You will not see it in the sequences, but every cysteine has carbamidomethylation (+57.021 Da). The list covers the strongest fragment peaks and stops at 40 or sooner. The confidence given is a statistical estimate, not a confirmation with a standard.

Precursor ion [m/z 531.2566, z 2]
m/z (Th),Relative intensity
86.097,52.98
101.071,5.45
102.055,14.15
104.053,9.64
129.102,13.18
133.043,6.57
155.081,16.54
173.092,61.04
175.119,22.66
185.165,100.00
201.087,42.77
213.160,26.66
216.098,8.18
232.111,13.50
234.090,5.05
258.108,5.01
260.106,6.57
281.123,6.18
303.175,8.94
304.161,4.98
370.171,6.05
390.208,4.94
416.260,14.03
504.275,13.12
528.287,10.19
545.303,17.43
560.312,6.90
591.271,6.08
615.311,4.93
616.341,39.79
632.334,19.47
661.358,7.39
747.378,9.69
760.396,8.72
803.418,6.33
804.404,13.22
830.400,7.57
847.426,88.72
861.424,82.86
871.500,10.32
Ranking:
1. AEGGMAEIQR - 99%
Calculated mass: 1060.4971 Da
Precursor error: +1.4 ppm
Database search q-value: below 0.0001
Stretches of unproven order: A1-E2
Ion assignments: L/I immonium 86.10; Q immonium 101.07; E immonium 102.06; M immonium 104.05; a2 173.09; y1 175.12; b2 201.09; b3 258.11; internal GMA 260.11; y2 303.18; y3 416.26; y4 545.30; y5 616.34; y6 747.38; y7 804.40; y8 861.42
Looks chimeric with: VISQQSLER, charge 2, m/z 530.29; its peaks: b2 213.16; y2 304.16; y4 504.28; y5 632.33; y6 760.40; y7 847.43

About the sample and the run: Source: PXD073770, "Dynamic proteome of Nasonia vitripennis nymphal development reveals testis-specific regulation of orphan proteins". The material is from Nasonia vitripennis. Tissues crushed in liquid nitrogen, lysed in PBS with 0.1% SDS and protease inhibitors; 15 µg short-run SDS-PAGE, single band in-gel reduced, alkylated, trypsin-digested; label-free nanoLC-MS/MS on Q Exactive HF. The digesting enzyme was trypsin. Data were collected on Q Exactive HF.